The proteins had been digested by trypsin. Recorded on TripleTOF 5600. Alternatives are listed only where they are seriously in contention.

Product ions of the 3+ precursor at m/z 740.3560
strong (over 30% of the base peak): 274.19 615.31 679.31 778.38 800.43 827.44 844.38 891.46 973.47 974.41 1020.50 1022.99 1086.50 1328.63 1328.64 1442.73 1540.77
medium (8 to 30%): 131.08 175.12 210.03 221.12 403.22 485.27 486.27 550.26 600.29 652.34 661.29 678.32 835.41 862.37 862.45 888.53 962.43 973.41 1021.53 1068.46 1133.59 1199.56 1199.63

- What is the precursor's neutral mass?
  Take the m/z, subtract 1.00728, multiply what remains by 3, and you get 2218.046 Da.

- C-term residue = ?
  Arginine, written R.

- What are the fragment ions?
  175.12: y1, 274.19: y2, 403.22: y3, 550.26: y4, 679.31: y5, 778.38: y6, 891.46: y7, 1020.50: y8, 1133.59: y9, 485.27: b5, 600.29: b6, 844.38: b8, 973.41: b9, 1086.50: b10, 1199.56: b11, 1328.63: b12, 1540.77: b14, 835.41: b15(2+), 973.47: b17(2+), 1022.99: b18(2+), 615.31: y5-CH4SO, 661.29: y5-H2O, 1068.46: b10-H2O, 974.41: b9 M+1

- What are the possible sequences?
  KADAVDDEELLELVEM(ox)EVR (confidence 0.90)

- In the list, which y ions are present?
  y1, y2, y3, y4, y5, y6, y7, y8 and y9.

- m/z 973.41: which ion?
  The m/z 973.41 peak is b9, meaning the first 9 residues (KADAVDDEE), charge 1+.

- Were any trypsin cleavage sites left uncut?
  Yes, 1: after K1.

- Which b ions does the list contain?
  b5, b6, b8, b9, b10, b11, b12, b14, b15, b17 and b18.